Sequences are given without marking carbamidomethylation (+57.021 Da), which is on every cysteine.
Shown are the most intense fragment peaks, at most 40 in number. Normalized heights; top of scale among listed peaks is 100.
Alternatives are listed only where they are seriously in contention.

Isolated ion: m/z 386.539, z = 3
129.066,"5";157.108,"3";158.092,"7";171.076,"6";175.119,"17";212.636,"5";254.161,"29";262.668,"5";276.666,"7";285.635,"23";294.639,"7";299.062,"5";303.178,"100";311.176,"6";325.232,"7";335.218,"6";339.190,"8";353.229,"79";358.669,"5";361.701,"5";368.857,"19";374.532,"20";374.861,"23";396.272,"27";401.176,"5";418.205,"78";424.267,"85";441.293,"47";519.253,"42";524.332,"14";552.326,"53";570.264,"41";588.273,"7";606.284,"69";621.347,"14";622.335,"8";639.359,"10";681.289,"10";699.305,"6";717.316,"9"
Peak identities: internal GA = 129.07; y1-H2O = 157.11; y1-NH3 = 158.09; y1 = 175.12; b4++ = 212.64; b2 = 254.16; b5++ = 276.67; y6-H2O++ = 294.64; y3 = 303.18; b6-H2O++ = 311.18; a3 = 325.23; b3-H2O = 335.22; b3 = 353.23; y7-H2O++ = 358.67; b7-H2O++ = 361.70; a4 = 396.27; y4-NH3 = 401.18; y4 = 418.21; b4 = 424.27; y5 = 519.25; a5 = 524.33; b5 = 552.33; y6-H2O = 588.27; y6 = 606.28; b6-H2O = 621.35; b6-NH3 = 622.34; b6 = 639.36; y7-NH3 = 717.32
Likeliest peptide: RPVAQSTDGAR - 0.99
Modified residues: none; Formula: C46H80N18O17; Intensity explained: 77%; Protein: SPRY domain-containing SOCS box protein 2 (SPSB2, Q99619); Protein's organism: Homo sapiens; Observed mass: 1156.595 Da; Stretches of unproven order: R1-P2, G9-A10

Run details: The biological material was derived from Homo sapiens. Enzyme: trypsin. The fragmentation method was HCD.